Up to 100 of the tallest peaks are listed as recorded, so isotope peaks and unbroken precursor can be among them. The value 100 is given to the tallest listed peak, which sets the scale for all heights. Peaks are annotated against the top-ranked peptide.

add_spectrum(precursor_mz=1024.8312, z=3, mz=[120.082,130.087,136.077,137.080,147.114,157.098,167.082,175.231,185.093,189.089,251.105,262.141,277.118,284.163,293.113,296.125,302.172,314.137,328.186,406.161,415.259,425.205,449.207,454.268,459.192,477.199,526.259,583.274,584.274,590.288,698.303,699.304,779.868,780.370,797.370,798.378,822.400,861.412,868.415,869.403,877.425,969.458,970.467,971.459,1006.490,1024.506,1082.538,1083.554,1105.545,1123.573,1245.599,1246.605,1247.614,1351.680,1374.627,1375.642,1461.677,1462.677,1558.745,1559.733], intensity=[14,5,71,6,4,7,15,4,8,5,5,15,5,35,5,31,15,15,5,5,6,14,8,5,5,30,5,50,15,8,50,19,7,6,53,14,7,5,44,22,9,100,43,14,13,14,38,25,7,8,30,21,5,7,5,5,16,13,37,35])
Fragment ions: 147.114 -> y1 +K, 262.141 -> y2 +D, 425.205 -> y3 +Y, 526.259 -> y4 +T, 583.274 -> y5 +G, 698.303 -> y6 +D, 797.370 -> y7 +V, 868.415 -> y8 +A, 969.458 -> y9 +T, 1082.538 -> y10 +I, 1245.599 -> y11 +Y, 1374.627 -> y12 +E, 1461.677 -> y13 +S, 1558.745 -> y14 +P, 779.868 -> y14++, 861.412 -> y15++ +Y, 189.089 -> b2 +ST, 302.172 -> b3 +L, 415.259 -> b4 +L, 877.425 -> b8, 1123.573 -> b10 +FV, 1351.680 -> b12 +LD, 130.087 -> y1-NH3, 284.163 -> b3-H2O, 454.268 -> b5-H2O, 1006.490 -> b9-H2O, 1105.545 -> b10-H2O, 157.098 -> int(PS-CO), 167.082 -> int(PS-H2O), 185.093 -> int(PS), 277.118 -> int(FE), 293.113 -> int(EY), 296.125 -> int(PSE-H2O), 314.137 -> int(PSE), 328.186 -> int(VLD), 406.161 -> int(FEE), 477.199 -> int(YPSE), 590.288 -> int(PSEYI), 120.082 -> immonium F, 136.077 -> immonium Y, 137.080 -> immonium Y isotope, 584.274 -> y5 isotope, 699.304 -> y6 isotope, 780.370 -> y14++ isotope, 798.378 -> y7 isotope, 970.467 -> y9 isotope, 1246.605 -> y11 isotope, 1247.614 -> y11 2nd isotope, 1375.642 -> y12 isotope, 1462.677 -> y13 isotope
ID: STLLGFEEFVLDYPSEYITAVDGTYDK
Confidence: very strong, 99%
Elemental formula: C142H206N28O48 | Intensity explained: 87%

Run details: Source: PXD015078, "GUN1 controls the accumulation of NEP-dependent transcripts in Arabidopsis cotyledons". Source species: Arabidopsis thaliana. Soluble proteins from ground 6 DAS seedlings in HEPES buffer, short SDS-PAGE, in-gel trypsin digestion; nanoLC on a 40 cm C18 column, 60 min gradient, Q Exactive HF DDA (top 30). Experimental condition: strain: Col-0; genotype: wild type; material: seedlings (cotyledons); treatment: lincomycin; time: 6 days after sowing; extract: soluble protein fraction. The sample was digested using trypsin.